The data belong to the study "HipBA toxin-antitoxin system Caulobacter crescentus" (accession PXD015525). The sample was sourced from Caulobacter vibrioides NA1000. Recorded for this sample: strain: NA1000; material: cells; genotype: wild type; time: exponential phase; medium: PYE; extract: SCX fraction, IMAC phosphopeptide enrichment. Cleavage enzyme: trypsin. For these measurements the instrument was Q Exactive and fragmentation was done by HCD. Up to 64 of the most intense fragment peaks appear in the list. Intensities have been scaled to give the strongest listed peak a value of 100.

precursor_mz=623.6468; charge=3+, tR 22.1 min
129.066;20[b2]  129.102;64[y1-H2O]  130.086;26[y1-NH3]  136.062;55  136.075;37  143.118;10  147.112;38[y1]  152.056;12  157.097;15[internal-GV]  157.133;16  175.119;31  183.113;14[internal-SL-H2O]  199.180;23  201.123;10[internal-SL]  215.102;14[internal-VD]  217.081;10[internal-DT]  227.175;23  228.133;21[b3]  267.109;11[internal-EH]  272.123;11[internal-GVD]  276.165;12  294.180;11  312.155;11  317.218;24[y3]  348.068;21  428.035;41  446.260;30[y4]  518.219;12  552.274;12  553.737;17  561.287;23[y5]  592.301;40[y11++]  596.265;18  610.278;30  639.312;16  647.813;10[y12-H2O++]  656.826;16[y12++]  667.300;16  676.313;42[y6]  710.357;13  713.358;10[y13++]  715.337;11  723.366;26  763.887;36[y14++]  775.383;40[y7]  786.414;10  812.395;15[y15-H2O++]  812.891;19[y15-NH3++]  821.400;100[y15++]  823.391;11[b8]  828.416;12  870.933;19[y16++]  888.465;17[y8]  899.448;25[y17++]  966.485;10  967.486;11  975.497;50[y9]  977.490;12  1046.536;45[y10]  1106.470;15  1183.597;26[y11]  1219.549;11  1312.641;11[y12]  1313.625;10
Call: AGVDTIEHASLVDDEGIK
Certainty: almost certain, 99%
PTMs: none
Theoretical neutral mass: 1867.9163 Da
Mass error: +1.2 ppm
Matched intensity: 60%
Order taken from the database: G16-I17